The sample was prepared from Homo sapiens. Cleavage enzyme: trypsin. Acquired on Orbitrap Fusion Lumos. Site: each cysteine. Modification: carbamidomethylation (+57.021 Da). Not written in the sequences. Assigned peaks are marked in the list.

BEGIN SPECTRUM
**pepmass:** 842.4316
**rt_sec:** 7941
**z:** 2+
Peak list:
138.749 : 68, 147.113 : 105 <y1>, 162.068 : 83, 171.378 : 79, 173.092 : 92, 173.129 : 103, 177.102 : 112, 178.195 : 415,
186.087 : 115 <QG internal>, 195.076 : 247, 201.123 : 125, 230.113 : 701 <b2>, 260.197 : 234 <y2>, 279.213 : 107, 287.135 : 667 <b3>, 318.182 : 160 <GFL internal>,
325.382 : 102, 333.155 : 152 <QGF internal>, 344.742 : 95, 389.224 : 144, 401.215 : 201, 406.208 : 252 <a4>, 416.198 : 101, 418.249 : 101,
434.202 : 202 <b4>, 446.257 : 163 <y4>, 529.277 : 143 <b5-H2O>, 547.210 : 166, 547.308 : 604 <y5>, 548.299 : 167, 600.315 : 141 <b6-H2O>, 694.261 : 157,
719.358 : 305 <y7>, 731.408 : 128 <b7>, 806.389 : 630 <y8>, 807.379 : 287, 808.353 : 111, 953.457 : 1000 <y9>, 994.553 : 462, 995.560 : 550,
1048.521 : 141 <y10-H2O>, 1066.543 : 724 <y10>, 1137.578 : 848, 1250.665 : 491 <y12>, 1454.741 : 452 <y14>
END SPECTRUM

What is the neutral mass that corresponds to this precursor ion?
1682.849 Da, obtained as 2 × (m/z − 1.00728).

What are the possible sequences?
TQGFLALFSGDTGEIK - confident

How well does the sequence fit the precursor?
m/z calculated: 842.4331. Resulting error: -1.7 ppm.